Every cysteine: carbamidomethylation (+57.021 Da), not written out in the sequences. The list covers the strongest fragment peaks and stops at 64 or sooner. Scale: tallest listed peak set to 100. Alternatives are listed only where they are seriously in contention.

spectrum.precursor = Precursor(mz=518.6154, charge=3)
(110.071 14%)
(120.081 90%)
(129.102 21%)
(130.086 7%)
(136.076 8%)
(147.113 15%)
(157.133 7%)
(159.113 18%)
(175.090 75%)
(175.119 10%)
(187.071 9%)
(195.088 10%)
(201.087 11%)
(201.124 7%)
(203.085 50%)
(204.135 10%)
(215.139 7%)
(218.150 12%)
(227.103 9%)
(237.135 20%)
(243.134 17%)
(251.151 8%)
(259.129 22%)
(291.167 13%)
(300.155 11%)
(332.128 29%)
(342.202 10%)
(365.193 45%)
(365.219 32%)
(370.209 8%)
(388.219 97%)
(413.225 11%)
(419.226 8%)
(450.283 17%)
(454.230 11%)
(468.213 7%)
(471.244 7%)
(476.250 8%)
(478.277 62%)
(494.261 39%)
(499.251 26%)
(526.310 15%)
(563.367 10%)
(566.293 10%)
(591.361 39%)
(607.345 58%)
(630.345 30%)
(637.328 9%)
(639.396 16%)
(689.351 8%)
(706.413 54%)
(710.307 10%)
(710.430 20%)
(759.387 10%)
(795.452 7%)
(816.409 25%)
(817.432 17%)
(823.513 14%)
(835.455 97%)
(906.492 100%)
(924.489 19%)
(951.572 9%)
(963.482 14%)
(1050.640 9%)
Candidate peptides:
  VHQIIFGELEPSGK: 0.99
Modifications: none | Theoretical neutral mass: 1552.8249 Da | Explained intensity: 43% | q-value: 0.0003 | Observed mass: 1552.824 Da | Residues whose order the peaks leave open: V1-H2, L9-E10
Peak annotations: 147.113 y1 +K | 204.135 y2 +G | 291.167 y3 +S | 388.219 y4 +P | 630.345 y6 +LE | 759.387 y7 +E | 816.409 y8 +G | 963.482 y9 +F | 237.135 b2 +VH | 365.193 b3 +Q | 478.277 b4 +I | 591.361 b5 +I | 795.452 b7 +FG | 924.489 b8 +E | 129.102 y1-H2O | 130.086 y1-NH3 | 370.209 y4-H2O | 499.251 y5-H2O | 450.283 a4 | 563.367 a5 | 187.071 int GE | 215.139 int EL-CO | 227.103 int EP | 243.134 int EL | 300.155 int GEL | 110.071 H immonium | 120.081 F immonium
Apparently also in the isolation window: MAEVIEFAK (2+, m/z 519.27): 203.085 b2 | 218.150 y2 | 332.128 b3 | 365.219 y3 | 494.261 y4 | 607.345 y5 | 706.413 y6 | 835.455 y7 | 906.492 y8

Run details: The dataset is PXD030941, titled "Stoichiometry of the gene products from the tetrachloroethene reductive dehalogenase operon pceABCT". The protease used was trypsin. The measurements were made on Orbitrap Exploris 480.